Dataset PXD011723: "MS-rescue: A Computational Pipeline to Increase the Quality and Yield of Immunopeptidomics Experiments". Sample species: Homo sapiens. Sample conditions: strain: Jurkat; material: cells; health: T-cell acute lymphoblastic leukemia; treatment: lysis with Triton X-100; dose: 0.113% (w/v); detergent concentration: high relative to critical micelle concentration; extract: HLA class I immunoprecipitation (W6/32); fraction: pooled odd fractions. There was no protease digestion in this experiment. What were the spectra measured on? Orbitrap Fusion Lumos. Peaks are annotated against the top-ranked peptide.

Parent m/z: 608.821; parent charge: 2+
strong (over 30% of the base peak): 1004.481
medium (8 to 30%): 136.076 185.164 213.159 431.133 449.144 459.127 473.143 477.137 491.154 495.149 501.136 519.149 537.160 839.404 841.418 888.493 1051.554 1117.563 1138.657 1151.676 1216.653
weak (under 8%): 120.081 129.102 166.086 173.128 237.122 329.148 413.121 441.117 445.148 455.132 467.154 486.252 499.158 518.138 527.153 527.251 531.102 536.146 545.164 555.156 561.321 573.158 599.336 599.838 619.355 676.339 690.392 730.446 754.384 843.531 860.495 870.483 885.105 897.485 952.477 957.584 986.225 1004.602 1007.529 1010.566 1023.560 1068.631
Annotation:
166.09: y1+
329.15: y2+
527.25: y4+
754.38: y6+
841.42: y7+
1004.48: y8+
1117.56: y9+
213.16: b2+
619.36: b5+
690.39: b6+
888.49: b8+
1051.55: b9+
870.48: b8-H2O+
185.16: a2+
860.50: a8+
1023.56: a9+
120.08: imm F
136.08: imm Y
Potential peptides: {"VLYSRAPTYF": 0.99}
Chemical formula: C59H85N13O15
Calculated monoisotopic mass: 1215.6288 Da
Explained intensity: 46%
From protein: Cytokine receptor-like factor 3 (CRLF3, Q8IUI8)
Protein positions: 303-312
Protein's organism: Homo sapiens
Residues the ladder does not order: P7-T8